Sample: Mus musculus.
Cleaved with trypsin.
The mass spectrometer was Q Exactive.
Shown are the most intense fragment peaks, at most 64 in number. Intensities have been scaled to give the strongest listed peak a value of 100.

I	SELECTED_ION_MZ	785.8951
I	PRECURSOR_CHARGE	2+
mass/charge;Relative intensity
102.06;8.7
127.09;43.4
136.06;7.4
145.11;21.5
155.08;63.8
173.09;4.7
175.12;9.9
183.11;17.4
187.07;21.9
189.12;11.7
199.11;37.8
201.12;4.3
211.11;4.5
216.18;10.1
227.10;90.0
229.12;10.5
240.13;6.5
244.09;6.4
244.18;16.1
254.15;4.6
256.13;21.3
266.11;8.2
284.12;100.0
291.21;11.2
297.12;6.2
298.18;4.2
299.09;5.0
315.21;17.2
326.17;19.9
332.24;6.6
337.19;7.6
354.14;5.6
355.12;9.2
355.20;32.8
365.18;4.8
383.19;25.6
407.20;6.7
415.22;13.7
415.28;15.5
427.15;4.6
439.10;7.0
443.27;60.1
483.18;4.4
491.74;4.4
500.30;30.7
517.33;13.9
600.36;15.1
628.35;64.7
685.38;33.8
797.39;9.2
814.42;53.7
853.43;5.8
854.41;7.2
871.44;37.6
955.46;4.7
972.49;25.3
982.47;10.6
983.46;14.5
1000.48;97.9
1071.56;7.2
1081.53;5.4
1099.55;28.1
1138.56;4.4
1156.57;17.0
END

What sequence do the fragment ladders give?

The uncharged mass of the precursor at m/z 785.8951 (2+) is 1569.776 Da.

b ladder from the N-terminus, baseline proton = 1.007:
b1 244.18: +243.17 = V with the terminal +144.10
b2 315.21: +71.03 = A
b3 443.27: +128.06 = Q
b4 500.30: +57.03 = G
b5 628.35: +128.05 = Q
b6 685.38: +57.03 = G
b7 814.42: +129.04 = E
b8 871.44: +57.02 = G
b9 1000.48: +129.04 = E
b10 1099.55: +99.07 = V
b11 1156.57: +57.02 = G
From the last b ion to the whole peptide (MH+, less water): 396.20 = a gap that this step does not resolve

Putting the steps together: (+144.10)-VAQGQGEGEVG[396.20]. This is not a full sequence.

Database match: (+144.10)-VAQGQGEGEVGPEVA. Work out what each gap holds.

- PEVA: calculated 396.201, observed 396.20
Peptide mass: 1569.776 Da (calculated).

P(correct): 99%
Peaks accounted for: internal GPE at 284.12, b9 at 1000.48, internal PE at 227.10, b5 at 628.35, internal GP at 155.08, b3 at 443.27, b7 at 814.42, internal GP-28 at 127.09, internal PE-28 at 199.11, b8 at 871.44, b6 at 685.38, b4 at 500.30, b10 at 1099.55, internal EVGP at 383.19, a9 at 972.49, internal GE at 187.07, tag ion at 145.11, internal PEV at 326.17, b2 at 315.21, b11 at 1156.57, b1 at 244.18, a3 at 415.28, a5 at 600.36, b9-17 at 983.46, y4 at 415.22, y2 at 189.12, b9-18 at 982.47, internal EV at 229.12, a1 at 216.18, b7-17 at 797.39, immonium E at 102.06, internal GPE-18 at 266.11, b8-17 at 854.41, a10 at 1071.56, internal GEG at 244.09, b8-18 at 853.43, b10-18 at 1081.53, internal VGP at 254.15, internal EV-18 at 211.11, b11-18 at 1138.56, internal EV-28 at 201.12